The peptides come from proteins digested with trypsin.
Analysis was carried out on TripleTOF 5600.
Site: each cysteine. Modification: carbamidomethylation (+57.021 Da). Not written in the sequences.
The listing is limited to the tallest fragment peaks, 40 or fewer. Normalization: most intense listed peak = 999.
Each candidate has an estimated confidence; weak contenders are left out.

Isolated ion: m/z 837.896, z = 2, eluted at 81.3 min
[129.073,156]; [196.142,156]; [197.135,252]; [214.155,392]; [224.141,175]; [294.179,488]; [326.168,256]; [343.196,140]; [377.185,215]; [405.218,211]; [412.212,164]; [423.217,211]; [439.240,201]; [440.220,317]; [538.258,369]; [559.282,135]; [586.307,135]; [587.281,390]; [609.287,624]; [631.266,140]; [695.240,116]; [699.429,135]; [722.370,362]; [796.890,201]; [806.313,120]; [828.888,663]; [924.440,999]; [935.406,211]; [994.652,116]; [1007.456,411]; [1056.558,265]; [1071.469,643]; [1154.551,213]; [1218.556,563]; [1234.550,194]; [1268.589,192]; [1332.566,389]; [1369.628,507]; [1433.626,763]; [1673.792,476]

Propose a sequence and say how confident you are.
QITNFM[Oxidation]SDIADEFK
Probability: 99%

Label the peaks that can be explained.
294.179 y2 +FK, 423.217 y3 +E, 538.258 y4 +D, 609.287 y5 +A, 722.370 y6 +I, 924.440 y8 +SD, 1071.469 y9 +M[Oxidation], 1218.556 y10 +F, 1332.566 y11 +N, 1433.626 y12 +T, 343.196 b3 +QIT, 405.218 y3-H2O, 1369.628 y12-CH4SO, 224.141 b2-H2O, 326.168 b3-NH3, 440.220 b4-NH3, 586.307 b5-H2O, 587.281 b5-NH3, 935.406 b8-H2O, 1234.550 b11-H2O, 214.155 a2, 828.888 precursor-H2O²⁺

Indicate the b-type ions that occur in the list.
b3.

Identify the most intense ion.
It is y8 at m/z 924.440: the last 8 residues (SDIADEFK), charge 1+.

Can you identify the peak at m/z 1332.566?
It is y11 at m/z 1332.566: the last 11 residues (NFMSDIADEFK), charge 1+.